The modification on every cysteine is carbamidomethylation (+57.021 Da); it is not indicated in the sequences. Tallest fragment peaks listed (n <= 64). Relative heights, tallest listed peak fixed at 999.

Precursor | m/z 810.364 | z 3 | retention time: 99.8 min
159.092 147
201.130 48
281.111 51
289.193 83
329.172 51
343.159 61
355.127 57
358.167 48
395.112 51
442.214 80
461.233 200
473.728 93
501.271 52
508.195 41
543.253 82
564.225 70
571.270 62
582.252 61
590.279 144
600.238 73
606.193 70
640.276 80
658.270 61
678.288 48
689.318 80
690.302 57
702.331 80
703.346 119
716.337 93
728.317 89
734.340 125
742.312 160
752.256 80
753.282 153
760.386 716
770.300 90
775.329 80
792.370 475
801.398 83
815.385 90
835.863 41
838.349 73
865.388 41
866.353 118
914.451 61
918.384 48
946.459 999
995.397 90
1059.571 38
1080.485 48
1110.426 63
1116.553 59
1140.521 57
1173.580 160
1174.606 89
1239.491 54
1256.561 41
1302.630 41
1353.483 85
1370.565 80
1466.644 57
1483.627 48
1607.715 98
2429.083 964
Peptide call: QRS(ph)GNFIEDEGGIWGLEGDAAK (confidence 90%)
Mods: phosphorylation on S3 | Monoisotopic mass: 2428.0696 Da | Matched intensity: 59% | Cleavages seen: 9 of 21 | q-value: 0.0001 | Observed mass: 2428.070 Da | Residues whose order the peaks leave open: Q1-F6, I7-D9, G12-I13, G15-L16, G18-D19, A20-K22
Fragment ions: 159.092 -> W immonium | 289.193 -> y3+ | 461.233 -> y5+ | 473.728 -> y9++ | 564.225 -> b9++ | 590.279 -> y6+ | 606.193 -> b5-NH3+ | 742.312 -> b13++ | 753.282 -> b6-NH3+ | 760.386 -> y8+ | 770.300 -> b6+ | 865.388 -> b7-H2O+ | 866.353 -> b7-NH3+ | 914.451 -> b8-H3PO4+ | 946.459 -> y9+ | 995.397 -> b8-NH3+ | 1110.426 -> b9-NH3+ | 1116.553 -> y11+ | 1173.580 -> y12+ | 1239.491 -> b10-NH3+ | 1302.630 -> y13+ | 1483.627 -> b13+ | 2429.083 -> precursor+

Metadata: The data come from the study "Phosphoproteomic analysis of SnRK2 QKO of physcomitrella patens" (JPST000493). Sample details: organism: Physcomitrella patens. Cleaved with trypsin. Spectrometer: TripleTOF 5600.